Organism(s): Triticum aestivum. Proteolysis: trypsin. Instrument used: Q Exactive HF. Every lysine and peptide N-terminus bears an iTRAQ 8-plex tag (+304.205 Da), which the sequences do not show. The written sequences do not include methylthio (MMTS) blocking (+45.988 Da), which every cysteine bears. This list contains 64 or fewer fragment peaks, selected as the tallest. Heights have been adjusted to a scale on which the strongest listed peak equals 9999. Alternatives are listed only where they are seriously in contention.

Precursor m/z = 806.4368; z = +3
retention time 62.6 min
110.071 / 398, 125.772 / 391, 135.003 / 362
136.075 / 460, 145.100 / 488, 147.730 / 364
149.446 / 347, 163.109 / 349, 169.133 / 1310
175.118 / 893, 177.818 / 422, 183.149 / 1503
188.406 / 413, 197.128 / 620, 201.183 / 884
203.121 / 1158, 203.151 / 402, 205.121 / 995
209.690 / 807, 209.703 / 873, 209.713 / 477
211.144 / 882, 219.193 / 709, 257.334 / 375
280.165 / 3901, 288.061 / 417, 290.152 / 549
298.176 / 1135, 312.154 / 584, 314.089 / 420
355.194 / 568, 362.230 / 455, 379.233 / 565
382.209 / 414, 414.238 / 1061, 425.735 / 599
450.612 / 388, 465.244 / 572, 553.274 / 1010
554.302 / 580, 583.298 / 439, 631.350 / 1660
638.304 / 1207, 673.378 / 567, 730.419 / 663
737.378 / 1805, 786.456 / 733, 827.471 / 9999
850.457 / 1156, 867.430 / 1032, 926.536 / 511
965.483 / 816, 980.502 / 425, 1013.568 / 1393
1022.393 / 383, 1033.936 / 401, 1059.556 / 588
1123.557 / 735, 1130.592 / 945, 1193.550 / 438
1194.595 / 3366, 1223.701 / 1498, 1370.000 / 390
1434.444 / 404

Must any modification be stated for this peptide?
Yes, oxidation on M2.

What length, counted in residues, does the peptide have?
22 amino acid residues.

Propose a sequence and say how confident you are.
GM(+15.99)EVIDTGAPLSVPVGGATLGR
Reliability: very strong, 99%

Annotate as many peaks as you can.
169.133,int(VP-CO)
175.118,y1
183.149,int(PL-CO)
197.128,int(VP)
211.144,int(PL)
280.165,int(PLS-H2O)
298.176,int(PLS)
362.230,b1
382.209,int(PVGGA)
414.238,y9++
631.350,y7
638.304,b3
673.378,b4-CH4SO
730.419,y8
737.378,b4
827.471,y9
850.457,b5
926.536,y10
965.483,b6
1013.568,y11
1059.556,b8-CH4SO
1123.557,b8
1130.592,b9-CH4SO
1194.595,b9
1223.701,y13

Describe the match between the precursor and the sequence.
The calculated value is m/z 806.4386, and the resulting error is -2.2 ppm.

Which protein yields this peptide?
ATP synthase subunit beta, chloroplastic (atpB, P20858), residues 88 to 109; the same sequence is also encoded elsewhere (other genes: 6).

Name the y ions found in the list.
y1, y7, y8, y9, y10, y11 and y13.